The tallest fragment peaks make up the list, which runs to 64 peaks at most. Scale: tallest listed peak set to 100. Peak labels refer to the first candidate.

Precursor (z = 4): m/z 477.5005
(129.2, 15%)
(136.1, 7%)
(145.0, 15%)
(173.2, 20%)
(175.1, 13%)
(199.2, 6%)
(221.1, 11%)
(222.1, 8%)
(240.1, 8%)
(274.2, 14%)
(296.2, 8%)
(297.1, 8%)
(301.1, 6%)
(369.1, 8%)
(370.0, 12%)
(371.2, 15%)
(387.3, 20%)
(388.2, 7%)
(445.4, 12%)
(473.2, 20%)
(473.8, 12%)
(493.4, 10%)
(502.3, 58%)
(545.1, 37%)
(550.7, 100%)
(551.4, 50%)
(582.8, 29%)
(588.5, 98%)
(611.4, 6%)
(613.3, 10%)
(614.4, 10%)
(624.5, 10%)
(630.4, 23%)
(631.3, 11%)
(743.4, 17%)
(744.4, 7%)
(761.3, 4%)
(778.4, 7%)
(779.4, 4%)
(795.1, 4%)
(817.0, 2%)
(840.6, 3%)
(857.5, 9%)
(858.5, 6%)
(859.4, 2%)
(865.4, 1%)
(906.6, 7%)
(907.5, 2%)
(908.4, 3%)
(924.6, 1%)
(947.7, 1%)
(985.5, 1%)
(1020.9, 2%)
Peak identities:
550.7: y9 2+ or y13 3+
588.5: y14 3+
502.3: y4
582.8: b10 2+
630.4: y5
473.2: precursor-H2O 4+
387.3: y3
743.4: y6
145.0: b2
274.2: y2
175.1: y1
631.3: y5 isotope
624.5: y10 2+
493.4: y8 2+
613.3: y5-NH3
857.5: y7
240.1: b3-H2O
744.4: y6 isotope
388.2: y3 isotope
858.5: y7 isotope
985.5: y8
Putative IDs: {"GSIDRMFDKNLQDLVR": 0.99}
Modifications: none | Molecular formula: C81H135N25O26S | Monoisotopic mass: 1905.9731 Da | Error: -0.1 ppm | Matched intensity: 62% | Cleavages seen: 10 of 15 | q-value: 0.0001 | Neutral mass: 1905.973 Da

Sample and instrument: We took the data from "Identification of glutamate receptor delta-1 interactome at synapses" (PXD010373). The sample material stems from Mus musculus. Recorded for this sample: strain: Swiss; material: brain synaptic membrane fraction; time: postnatal day 15; extract: immunoprecipitation, on-bead tryptic digest. The sample was digested using trypsin. Instrument = Orbitrap Fusion Lumos; fragmentation = HCD. Fragment m/z values are accurate only to about 0.5.